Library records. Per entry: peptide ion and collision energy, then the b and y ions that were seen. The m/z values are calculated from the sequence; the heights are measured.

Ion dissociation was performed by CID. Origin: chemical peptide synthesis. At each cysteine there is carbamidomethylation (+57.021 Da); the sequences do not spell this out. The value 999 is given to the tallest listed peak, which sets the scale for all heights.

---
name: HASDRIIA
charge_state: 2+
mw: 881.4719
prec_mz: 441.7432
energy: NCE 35
mz_values: [203.139, 209.103, 284.135, 294.179, 296.135, 340.677, 397.219, 411.162, 472.324, 567.263, 587.351, 674.383, 680.347, 745.420]
intensity_values: [20, 569, 130, 20, 30, 240, 839, 90, 120, 20, 80, 999, 50, 599]
ion: ["y2", "b2", "b5^2", "y5^2", "b3", "b6^2", "b7^2", "b4", "y4", "b5", "y5", "y6", "b6", "y7"]

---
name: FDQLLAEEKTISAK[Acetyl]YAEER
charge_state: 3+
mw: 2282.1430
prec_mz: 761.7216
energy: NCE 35
mz_values: [263.103, 304.162, 334.156, 391.161, 419.209, 433.204, 454.727, 498.243, 504.245, 537.777, 554.785, 588.301, 605.309, 617.329, 644.843, 667.305, 669.357, 688.366, 723.877, 733.878, 798.399, 808.930, 817.409, 833.918, 837.410, 890.462, 908.447, 925.980, 947.002, 990.502, 995.479, 1011.031, 1055.023, 1068.545, 1074.547, 1108.563, 1175.594, 1209.611, 1288.678, 1337.706, 1375.710, 1446.747]
intensity_values: [20, 140, 20, 70, 60, 410, 90, 210, 579, 20, 90, 110, 30, 350, 250, 979, 200, 240, 60, 500, 400, 470, 140, 999, 280, 959, 200, 699, 390, 280, 999, 100, 250, 150, 60, 90, 170, 10, 150, 20, 50, 70]
ion: ["b2", "y2", "y5^2", "b3", "y6^2", "y3", "y7^2", "y8^2", "b4", "b9^2", "y9^2", "b10^2", "y10^2", "b5", "b11^2", "y5", "y11^2", "b6", "b13^2", "y12^2", "y13^2", "b14^2", "b7", "y14^2", "y6", "y15^2", "y7", "b16^2", "y16^2", "b17^2", "y8", "y17^2", "b18^2", "y18^2", "b9", "y9", "b10", "y10", "b11", "y11", "b12", "b13"]

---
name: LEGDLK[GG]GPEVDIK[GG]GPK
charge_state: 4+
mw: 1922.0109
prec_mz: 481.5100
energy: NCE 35
mz_values: [147.113, 243.134, 244.166, 272.166, 300.155, 301.187, 328.708, 366.205, 385.706, 386.222, 414.217, 415.182, 435.756, 462.743, 465.925, 500.277, 503.619, 527.264, 528.266, 541.962, 543.325, 548.803, 560.625, 560.969, 577.314, 592.976, 603.983, 634.312, 656.409, 690.854, 698.383, 754.925, 770.404, 771.436, 811.923, 812.439, 827.426, 870.504]
intensity_values: [10, 210, 70, 20, 80, 280, 60, 110, 120, 80, 30, 120, 80, 889, 150, 40, 260, 50, 150, 110, 220, 350, 20, 999, 799, 20, 280, 150, 50, 70, 90, 20, 40, 70, 10, 20, 20, 20]
ion: ["y1", "b2", "y2", "y4^2", "b3", "y3", "y5^2", "y9^3", "b6^2", "y6^2", "b7^2", "b4", "y7^2", "b8^2", "y11^3", "y8^2", "y12^3", "b9^2", "b5", "y13^3", "y4", "y9^2", "b14^3", "y14^3", "y10^2", "b15^3", "y15^3", "b11^2", "y5", "b12^2", "y11^2", "y12^2", "b6", "y6", "b13^2", "y13^2", "b7", "y7"]

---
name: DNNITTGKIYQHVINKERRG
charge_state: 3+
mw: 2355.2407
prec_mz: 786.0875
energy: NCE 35
mz_values: [230.077, 344.120, 388.242, 457.204, 554.820, 558.252, 618.850, 645.379, 693.344, 700.381, 742.878, 756.923, 759.422, 820.971, 849.482, 900.005, 920.489, 950.529, 985.010, 1007.071, 1064.093]
intensity_values: [30, 40, 40, 30, 20, 10, 20, 10, 60, 90, 30, 150, 50, 50, 220, 280, 20, 999, 40, 130, 60]
ion: ["b2", "b3", "y3", "b4", "y9^2", "b5", "y10^2", "y5", "b12^2", "y11^2", "b13^2", "y12^2", "y6", "y13^2", "y14^2", "y15^2", "b16^2", "y16^2", "b17^2", "y17^2", "y18^2"]

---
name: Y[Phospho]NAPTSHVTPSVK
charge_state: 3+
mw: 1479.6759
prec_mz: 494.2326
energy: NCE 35
mz_values: [147.113, 215.637, 246.181, 315.695, 333.213, 358.080, 384.224, 426.158, 427.740, 429.117, 430.266, 475.692, 478.264, 526.170, 526.790, 531.314, 562.309, 574.742, 618.258, 619.330, 627.217, 630.382, 667.792, 851.308]
intensity_values: [10, 160, 10, 80, 10, 240, 40, 90, 60, 220, 210, 360, 150, 20, 749, 50, 999, 20, 10, 60, 10, 80, 20, 20]
ion: ["y1", "y4^2", "y2", "y6^2", "y3", "b2", "y7^2", "b7^2", "y8^2", "b3", "y4", "b8^2", "y9^2", "b4", "y10^2", "y5", "y11^2", "b10^2", "b11^2", "y12^2", "b5", "y6", "b12^2", "b7"]

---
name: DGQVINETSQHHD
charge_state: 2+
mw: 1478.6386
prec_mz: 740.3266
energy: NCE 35
mz_values: [271.104, 301.114, 400.183, 408.163, 484.197, 513.267, 536.221, 540.739, 590.273, 605.278, 623.253, 627.310, 654.302, 673.808, 682.813, 724.301, 756.352, 853.344, 857.400, 944.432, 967.386, 1072.491, 1080.470, 1179.539, 1209.549]
intensity_values: [50, 250, 290, 90, 20, 100, 30, 90, 170, 20, 280, 40, 60, 260, 709, 270, 60, 200, 60, 20, 999, 20, 679, 170, 50]
ion: ["y2", "b3", "b4", "y3", "y8^2", "b5", "y4", "y9^2", "y10^2", "b11^2", "y5", "b6", "y11^2", "b12^2", "y12^2", "y6", "b7", "y7", "b8", "b9", "y8", "b10", "y9", "y10", "b11"]